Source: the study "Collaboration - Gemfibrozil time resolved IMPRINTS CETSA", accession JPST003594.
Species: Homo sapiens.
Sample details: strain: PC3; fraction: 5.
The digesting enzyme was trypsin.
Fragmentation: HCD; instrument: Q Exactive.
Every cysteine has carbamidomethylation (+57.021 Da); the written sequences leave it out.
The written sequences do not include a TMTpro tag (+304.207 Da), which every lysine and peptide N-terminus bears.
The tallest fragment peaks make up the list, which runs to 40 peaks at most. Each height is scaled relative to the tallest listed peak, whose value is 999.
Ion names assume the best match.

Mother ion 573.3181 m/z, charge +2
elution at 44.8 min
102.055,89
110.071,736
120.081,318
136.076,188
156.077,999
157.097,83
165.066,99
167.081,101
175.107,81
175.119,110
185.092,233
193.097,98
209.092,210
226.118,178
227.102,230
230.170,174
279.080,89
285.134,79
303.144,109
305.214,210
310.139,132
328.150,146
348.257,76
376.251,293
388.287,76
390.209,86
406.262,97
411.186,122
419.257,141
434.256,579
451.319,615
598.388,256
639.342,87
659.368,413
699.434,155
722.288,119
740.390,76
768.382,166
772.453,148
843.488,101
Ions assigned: 156.077 (y(1)), 110.071 (imm(H)), 434.256 (b(1)), 659.368 (b(3)), 120.081 (imm(F)), 305.214 (tag ion), 226.118 (int(PQ)), 772.453 (b(4)), 303.144 (y(2)), 843.488 (b(5)), 406.262 (a(1)), 102.055 (imm(E)), 285.134 (y(2)-H2O)
Leading candidate: EPQLAFH
Match confidence: almost certain
Mods: only the fixed ones
Formula: C47[13C]7H81N11[15N]2O14
Theoretical neutral mass: 1144.6201 Da
Error: +1.3 ppm
Explained intensity: 49%
Backbone bonds with an ion: 5 of 6
Taxon: Homo sapiens
Peptide ends: one end was not made by the enzyme
Residues whose order the peaks leave open: P2-Q3